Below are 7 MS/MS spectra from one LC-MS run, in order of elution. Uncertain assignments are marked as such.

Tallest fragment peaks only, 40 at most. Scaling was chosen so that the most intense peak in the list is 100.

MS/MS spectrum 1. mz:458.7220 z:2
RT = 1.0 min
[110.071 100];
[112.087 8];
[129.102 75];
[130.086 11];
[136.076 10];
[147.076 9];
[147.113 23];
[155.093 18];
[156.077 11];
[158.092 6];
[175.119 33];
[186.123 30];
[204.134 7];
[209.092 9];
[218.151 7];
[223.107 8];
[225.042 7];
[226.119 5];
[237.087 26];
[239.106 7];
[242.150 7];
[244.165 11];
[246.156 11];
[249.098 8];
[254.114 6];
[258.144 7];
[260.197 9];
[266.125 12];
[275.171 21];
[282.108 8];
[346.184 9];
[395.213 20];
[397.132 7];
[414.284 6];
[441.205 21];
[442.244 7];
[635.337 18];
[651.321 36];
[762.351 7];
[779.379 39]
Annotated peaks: no assignments
Top candidate: no reliable match

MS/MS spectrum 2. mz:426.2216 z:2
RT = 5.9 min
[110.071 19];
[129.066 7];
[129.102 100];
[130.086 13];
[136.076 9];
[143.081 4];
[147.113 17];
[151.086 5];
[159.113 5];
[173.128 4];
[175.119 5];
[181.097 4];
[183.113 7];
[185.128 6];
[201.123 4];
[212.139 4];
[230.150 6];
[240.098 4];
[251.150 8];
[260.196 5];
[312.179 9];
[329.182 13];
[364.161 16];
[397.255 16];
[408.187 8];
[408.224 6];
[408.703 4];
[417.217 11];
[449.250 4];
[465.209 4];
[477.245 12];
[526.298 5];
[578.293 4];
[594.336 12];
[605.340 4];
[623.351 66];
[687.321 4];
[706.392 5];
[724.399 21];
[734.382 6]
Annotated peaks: y1-18 = 129.10, y1-17 = 130.09, Imm-Y = 136.08, y1 = 147.11, b2-18 = 240.10, p-18^2 = 417.22, y5 = 594.34, b6-18 = 687.32
Top candidate: EQYRAGK (likely)
Further peaks fit a co-eluting peptide: KTPEHLK (2+), giving b2 = 230.15, y2 = 260.20, y3 = 397.26, y4 = 526.30, y5 = 623.35, b6 = 706.39, y6 = 724.40

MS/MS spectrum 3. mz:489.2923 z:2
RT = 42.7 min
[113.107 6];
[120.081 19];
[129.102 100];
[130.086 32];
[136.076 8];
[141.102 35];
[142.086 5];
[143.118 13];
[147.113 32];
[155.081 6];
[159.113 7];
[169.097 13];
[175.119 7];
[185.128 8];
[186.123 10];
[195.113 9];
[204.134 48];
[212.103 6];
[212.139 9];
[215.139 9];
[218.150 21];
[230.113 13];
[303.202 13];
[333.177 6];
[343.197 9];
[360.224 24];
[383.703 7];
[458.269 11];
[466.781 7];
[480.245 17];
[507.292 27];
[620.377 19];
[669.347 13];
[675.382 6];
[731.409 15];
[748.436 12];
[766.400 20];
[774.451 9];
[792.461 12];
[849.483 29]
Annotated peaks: Imm-F = 120.08, y1-18 = 129.10, y1-17 = 130.09, a2 = 143.12, y1 = 147.11, b4 = 343.20, y3 = 360.22, y4 = 507.29
Top candidate: AVATKFVNK (likely); or VRIYLEGK (unlikely)
Another sequence also explains some of the peaks.

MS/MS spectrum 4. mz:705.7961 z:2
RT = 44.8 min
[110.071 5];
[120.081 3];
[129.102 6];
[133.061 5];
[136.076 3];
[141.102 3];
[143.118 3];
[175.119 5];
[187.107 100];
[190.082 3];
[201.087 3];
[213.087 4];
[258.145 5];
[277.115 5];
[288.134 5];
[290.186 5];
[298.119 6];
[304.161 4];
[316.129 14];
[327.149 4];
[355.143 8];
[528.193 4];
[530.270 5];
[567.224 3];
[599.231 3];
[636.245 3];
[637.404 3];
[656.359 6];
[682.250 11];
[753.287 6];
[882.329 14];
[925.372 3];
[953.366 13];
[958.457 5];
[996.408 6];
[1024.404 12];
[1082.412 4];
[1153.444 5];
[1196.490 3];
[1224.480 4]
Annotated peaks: no assignments
Top candidate: no peptide assigned

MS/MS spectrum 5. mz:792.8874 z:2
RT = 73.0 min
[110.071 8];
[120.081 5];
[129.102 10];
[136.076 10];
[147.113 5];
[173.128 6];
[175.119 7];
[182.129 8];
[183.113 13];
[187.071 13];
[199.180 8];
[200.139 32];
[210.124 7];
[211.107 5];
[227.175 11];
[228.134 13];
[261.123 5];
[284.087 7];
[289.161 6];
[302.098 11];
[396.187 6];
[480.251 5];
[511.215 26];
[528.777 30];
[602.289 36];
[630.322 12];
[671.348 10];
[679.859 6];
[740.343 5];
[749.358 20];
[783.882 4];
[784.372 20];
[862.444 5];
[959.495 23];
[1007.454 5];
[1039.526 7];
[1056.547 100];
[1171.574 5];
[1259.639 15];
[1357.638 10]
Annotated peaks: no assignments
Top candidate: none found

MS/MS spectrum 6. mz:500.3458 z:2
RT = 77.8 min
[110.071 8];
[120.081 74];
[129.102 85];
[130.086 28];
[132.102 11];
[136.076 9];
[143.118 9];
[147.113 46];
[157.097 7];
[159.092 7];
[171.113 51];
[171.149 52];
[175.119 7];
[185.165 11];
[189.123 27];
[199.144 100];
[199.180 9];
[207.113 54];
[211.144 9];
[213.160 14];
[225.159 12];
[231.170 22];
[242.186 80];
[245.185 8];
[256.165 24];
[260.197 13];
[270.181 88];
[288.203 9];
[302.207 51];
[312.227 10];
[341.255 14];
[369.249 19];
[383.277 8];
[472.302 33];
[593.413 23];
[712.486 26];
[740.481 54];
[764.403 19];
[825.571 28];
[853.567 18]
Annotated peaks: no assignments
Top candidate: unassigned

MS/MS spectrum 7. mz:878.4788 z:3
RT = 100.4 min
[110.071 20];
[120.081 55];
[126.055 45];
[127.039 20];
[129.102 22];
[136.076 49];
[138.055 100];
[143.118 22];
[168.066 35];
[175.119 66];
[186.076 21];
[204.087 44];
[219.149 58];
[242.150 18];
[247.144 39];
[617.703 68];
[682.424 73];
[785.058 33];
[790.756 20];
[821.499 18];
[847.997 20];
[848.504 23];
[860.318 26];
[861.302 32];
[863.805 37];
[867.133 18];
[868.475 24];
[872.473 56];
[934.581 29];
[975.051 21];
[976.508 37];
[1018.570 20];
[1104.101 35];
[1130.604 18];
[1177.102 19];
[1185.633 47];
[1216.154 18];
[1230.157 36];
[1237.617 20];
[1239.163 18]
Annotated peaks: Imm-F = 120.08, Imm-Y = 136.08, y1 = 175.12, a2 = 219.15, b2 = 247.14, y6 = 682.42, y7-17 = 821.50, y15^2 = 848.00, y15^2+i = 848.50, p-18^3 = 872.47, y8-17 = 934.58, y17-17^2 = 975.05, b17^2 = 976.51, y18-17^2 = 1018.57, y20-17^2 = 1104.10, y21-17^2 = 1185.63, b22^2 = 1230.16
Top candidate: VFYGNSDRTSTVQNLLRPPIISR (possible)

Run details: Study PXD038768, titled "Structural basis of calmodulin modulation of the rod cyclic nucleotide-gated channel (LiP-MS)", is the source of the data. Sample source (organism): Bos taurus. Limited proteolysis coupled to mass spectrometry (LiP-MS) was used to map structural changes in the rod cyclic nucleotide-gated channel when it binds calmodulin, directly in native bovine rod outer segment membranes. Membrane suspensions were incubated with increasing amounts of calmodulin (0-3 ug) and briefly digested with proteinase K (LiP), or mock-treated with water as trypsin-only controls, in quadruplicates. Recorded for this sample: material: rod outer segment membranes. The peptides come from proteins digested with trypsin. Measured on Orbitrap Exploris 480 (HCD).